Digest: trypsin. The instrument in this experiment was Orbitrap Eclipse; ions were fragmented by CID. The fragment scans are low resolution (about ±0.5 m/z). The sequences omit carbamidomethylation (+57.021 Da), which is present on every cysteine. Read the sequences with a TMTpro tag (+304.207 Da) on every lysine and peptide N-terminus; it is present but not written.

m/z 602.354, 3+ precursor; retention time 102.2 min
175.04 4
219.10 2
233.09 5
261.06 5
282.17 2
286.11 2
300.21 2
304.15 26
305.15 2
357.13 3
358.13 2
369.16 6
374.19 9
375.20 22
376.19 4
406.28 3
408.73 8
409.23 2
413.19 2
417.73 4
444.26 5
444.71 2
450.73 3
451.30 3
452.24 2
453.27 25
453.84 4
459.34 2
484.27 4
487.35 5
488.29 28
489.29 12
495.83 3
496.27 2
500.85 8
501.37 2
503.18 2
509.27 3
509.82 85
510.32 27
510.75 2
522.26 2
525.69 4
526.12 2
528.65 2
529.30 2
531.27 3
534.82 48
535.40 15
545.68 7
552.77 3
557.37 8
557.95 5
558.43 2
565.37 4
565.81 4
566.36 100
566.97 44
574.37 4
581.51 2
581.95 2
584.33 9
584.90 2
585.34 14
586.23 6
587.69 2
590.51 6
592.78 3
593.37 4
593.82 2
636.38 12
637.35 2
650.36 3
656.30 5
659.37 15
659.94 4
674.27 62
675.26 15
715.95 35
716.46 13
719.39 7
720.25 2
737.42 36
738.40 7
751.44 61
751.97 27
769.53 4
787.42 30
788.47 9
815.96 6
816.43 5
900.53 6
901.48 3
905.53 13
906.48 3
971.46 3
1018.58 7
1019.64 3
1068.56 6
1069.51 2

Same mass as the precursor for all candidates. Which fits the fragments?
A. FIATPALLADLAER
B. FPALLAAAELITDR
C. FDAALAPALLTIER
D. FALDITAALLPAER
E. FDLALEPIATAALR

A: FIATPALLADLAER. The number of matched b and y ions is 18 for A, 6 for B, 8 for C, 8 for D and 7 for E.

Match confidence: firm
Peak identities:
y1 175.04
y2 304.15
y3-H2O 357.13
y3 375.20
y3+i 376.19
y8^2 450.73
b6^2 453.27
y4 488.29
y4+i 489.29
b7^2 509.82
y10^2 534.82
b8-H2O^2 557.37
b2 565.37
b8^2 566.36
y11^2 585.34
b3 636.38
b3+i 637.35
y6-H2O 656.30
b10^2 659.37
y6 674.27
y6+i 675.26
b11^2 715.95
b4-H2O 719.39
b4-H2O+i 720.25
b4 737.42
b4+i 738.40
b12^2 751.44
y7 787.42
y7+i 788.47
b13^2 815.96
y8 900.53
y8+i 901.48
b6 905.53
b6+i 906.48
y9 971.46
b7 1018.58
b7+i 1019.64
y10 1068.56
y10+i 1069.51